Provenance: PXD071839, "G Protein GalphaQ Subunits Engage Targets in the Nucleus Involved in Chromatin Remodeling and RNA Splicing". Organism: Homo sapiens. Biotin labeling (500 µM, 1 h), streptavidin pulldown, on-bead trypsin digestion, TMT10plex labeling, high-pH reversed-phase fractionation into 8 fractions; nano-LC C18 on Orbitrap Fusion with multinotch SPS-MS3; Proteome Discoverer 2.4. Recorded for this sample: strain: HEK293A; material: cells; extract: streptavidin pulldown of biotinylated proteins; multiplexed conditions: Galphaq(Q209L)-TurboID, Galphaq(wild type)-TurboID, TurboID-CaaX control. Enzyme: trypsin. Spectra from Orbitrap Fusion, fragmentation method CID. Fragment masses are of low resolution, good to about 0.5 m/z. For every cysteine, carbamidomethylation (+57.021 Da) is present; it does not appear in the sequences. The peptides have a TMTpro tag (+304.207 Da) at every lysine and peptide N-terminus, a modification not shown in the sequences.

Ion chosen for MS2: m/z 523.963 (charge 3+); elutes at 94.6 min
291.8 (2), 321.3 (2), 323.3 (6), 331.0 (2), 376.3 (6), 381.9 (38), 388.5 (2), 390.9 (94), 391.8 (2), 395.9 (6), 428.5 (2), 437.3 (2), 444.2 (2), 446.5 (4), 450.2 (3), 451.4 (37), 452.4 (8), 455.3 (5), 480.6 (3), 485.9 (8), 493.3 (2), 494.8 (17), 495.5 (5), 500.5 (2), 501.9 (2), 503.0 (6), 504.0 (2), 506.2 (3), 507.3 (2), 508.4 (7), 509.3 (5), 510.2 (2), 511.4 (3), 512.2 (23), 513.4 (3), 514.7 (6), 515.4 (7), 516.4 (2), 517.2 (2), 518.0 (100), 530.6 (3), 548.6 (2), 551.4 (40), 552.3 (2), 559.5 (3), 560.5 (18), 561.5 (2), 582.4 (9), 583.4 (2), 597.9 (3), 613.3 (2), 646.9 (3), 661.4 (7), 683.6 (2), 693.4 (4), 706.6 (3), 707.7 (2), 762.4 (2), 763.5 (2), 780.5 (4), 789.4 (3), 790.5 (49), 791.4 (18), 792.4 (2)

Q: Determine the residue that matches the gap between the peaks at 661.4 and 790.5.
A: Gap: 129.1 | Match: glutamate (E) | Residue mass: 129.0

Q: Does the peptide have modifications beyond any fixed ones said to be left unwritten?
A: No modification to report.

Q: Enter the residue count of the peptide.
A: It has 9 residues.

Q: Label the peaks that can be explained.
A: 451.4 [y1]; 582.4 [y2]; 683.6 [y3]; 780.5 [y4]; 390.9 [y4^2]; 597.9 [y8^2]; 376.3 [b1]; 661.4 [b4]; 790.5 [b5]; 494.8 [b7^2]; 560.5 [b8^2]; 381.9 [y4-H2O^2]; 485.9 [b7-H2O^2]; 551.4 [b8-H2O^2]; 518.0 [precursor-H2O^3]; 452.4 [y1 M+1]; 583.4 [y2 M+1]; 791.4 [b5 M+1]

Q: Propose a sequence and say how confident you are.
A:
- APGMEPTMK - confident, 99%

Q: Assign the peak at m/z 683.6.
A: Assignment for m/z 683.6: y3, i.e. the last 3 residues (TMK), charge 1+.

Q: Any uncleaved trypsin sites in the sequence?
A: Zero.